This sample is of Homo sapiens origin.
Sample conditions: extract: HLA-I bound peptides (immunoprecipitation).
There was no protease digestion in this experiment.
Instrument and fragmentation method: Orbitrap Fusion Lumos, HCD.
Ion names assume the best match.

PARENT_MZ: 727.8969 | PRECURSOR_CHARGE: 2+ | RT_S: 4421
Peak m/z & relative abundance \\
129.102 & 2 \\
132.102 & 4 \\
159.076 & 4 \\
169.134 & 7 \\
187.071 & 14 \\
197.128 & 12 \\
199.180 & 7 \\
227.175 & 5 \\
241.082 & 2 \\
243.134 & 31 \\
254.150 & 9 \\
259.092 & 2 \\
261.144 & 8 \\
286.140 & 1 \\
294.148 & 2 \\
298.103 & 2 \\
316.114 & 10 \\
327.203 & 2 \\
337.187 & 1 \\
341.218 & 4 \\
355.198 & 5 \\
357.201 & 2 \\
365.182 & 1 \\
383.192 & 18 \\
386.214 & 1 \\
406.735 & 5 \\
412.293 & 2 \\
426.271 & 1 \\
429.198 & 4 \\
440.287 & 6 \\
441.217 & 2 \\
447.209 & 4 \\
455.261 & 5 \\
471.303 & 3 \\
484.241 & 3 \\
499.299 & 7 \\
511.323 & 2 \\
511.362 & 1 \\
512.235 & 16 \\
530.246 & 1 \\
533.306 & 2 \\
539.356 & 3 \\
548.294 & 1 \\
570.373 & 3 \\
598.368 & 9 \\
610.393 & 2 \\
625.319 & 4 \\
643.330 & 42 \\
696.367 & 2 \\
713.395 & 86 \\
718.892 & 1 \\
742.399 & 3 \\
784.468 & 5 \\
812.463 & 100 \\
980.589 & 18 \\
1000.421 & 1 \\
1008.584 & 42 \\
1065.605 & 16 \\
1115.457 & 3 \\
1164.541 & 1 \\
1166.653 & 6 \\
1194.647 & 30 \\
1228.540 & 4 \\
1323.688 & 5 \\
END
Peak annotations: y1+ +L (132.102), y2+ +E (261.144), y4+ +GE (447.209), y6+ +PV (643.330), y7+ +V (742.399), b4+ (386.214), b5+ +I (499.299), b6+ +V (598.368), b7+ +D (713.395), b7++ (357.201), b8+ +V (812.463), b8++ (406.735), b9++ +P (455.261), b10+ +V (1008.584), b11+ +G (1065.605), b11++ (533.306), b12+ +E (1194.647), b13+ +E (1323.688), y2-H2O+ (243.134), y4-H2O+ (429.198), y6-H2O+ (625.319), b7-NH3+ (696.367), a5+ (471.303), a6+ (570.373), a8+ (784.468), a10+ (980.589), a12+ (1166.653), parent-H2O++ (718.892), int. TG (159.076), int. VP-CO (169.134), int. GE (187.071), int. VP (197.128), int. EE-H2O (241.082), int. PVG (254.150), int. EE (259.092), int. VGE (286.140), int. GEE-H2O (298.103), int. GEE (316.114), int. GAIV (341.218), int. PVGE (383.192), int. PVGEE (512.235)
Proposed sequence: RTGAIVDVPVGEEL
Est. probability: 99%
Modifications: none
Formula: C63H107N17O22
Mass error: +1.1 ppm
Cleavages seen: 10 of 13
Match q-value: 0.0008
Source protein: ATP synthase F(1) complex subunit alpha, mitochondrial (ATP5F1A, P25705)
Precursor neutral mass: 1453.779 Da
Order not shown by the fragments: R1-A4